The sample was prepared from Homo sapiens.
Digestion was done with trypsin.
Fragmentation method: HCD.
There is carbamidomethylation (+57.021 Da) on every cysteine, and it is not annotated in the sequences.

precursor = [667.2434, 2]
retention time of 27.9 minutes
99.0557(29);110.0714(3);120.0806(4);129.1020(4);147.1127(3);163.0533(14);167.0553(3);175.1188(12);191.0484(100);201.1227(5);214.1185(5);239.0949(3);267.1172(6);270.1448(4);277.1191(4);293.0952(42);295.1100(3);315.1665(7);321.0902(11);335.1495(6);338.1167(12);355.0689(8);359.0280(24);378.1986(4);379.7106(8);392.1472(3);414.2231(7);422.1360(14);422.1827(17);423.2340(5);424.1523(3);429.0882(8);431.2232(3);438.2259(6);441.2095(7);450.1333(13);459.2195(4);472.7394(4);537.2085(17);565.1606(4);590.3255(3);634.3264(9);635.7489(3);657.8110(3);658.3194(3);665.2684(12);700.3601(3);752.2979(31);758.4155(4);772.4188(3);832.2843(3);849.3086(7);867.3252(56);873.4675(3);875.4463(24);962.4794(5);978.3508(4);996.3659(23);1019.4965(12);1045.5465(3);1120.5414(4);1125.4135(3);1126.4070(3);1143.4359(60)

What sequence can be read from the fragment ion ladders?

With m/z 667.2434 and charge 2+, the precursor has a neutral mass of 1332.472 Da.

The y-ion series, read from the C-terminus, with a start of 19.018 (water plus a proton):
y1 175.1188: +156.1010 = R
y2 335.1495: +160.0307 = C(+57.02)
y3 422.1827: +87.0332 = S
y4 537.2085: +115.0258 = D
y5 665.2684: +128.0599 = Q
y6 752.2979: +87.0295 = S
y7 867.3252: +115.0273 = D
y8 996.3659: +129.0407 = E
y9 1143.4359: +147.0700 = F
What is left from the last y ion to MH+: 190.04 = M(+15.99) with the terminal +43.01

From a start of one proton (1.007), the b ions read from the N-terminal end:
b1 191.0484: +190.0411 = M(+15.99) with the terminal +43.01
b2 338.1167: +147.0683 = F

[Carbamyl]-M[Oxidation]FEDSQDSCR, calculated mass 1332.471 Da, is the peptide that was matched.

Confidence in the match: confident, 99%
Matched peaks:
| m/z | ion |
|---|---|
| 120.08 | imm(F) |
| 163.05 | a1+ |
| 175.12 | y1+ |
| 191.05 | b1+ |
| 277.12 | int(FE) |
| 335.15 | y2+ |
| 338.12 | b2+ |
| 392.15 | int(FED) |
| 422.18 | y3+ |
| 537.21 | y4+ |
| 665.27 | y5+ |
| 752.30 | y6+ |
| 849.31 | y7-H2O+ |
| 867.33 | y7+ |
| 978.35 | y8-H2O+ |
| 996.37 | y8+ |
| 1126.41 | y9-NH3+ |
| 1143.44 | y9+ |